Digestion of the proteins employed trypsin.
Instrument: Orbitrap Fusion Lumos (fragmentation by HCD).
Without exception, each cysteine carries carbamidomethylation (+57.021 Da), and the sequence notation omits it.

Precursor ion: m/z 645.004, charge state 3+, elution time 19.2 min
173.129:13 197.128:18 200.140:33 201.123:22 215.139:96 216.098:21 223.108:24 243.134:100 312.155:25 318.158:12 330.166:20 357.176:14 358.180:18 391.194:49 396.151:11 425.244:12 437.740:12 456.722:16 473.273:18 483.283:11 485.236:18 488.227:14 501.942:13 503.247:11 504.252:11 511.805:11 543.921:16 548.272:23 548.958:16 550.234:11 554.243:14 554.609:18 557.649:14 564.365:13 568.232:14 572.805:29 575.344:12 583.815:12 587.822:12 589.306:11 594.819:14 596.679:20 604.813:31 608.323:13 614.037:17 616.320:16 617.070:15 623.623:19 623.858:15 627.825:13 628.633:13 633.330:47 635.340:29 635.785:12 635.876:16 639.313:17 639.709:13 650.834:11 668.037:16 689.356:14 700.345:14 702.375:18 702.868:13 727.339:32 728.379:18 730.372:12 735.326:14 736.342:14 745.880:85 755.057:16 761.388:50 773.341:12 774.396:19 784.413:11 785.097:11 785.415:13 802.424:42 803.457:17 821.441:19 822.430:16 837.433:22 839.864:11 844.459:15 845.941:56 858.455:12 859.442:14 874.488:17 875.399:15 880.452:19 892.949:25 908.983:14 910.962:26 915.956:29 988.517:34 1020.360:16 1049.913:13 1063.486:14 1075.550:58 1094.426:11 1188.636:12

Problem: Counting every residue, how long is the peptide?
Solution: It contains 16 residues.

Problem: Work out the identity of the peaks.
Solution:
391.194: y3+
633.330: y4+
761.388: y5+
437.740: y6++
988.517: y7+
1075.550: y8+
1188.636: y9+
594.819: y9++
702.375: y11++
745.880: y12++
802.424: y13++
845.941: y14++
243.134: b2+
330.166: b3+
858.455: b8+
837.433: y14-NH3++
312.155: b3-H2O+
425.244: b4-H2O+
215.139: a2+

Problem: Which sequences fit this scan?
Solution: IESLSSQLSNLQK[+114.0429]ESR
Posterior probability: 99%
Other contenders: none

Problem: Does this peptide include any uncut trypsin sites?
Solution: No.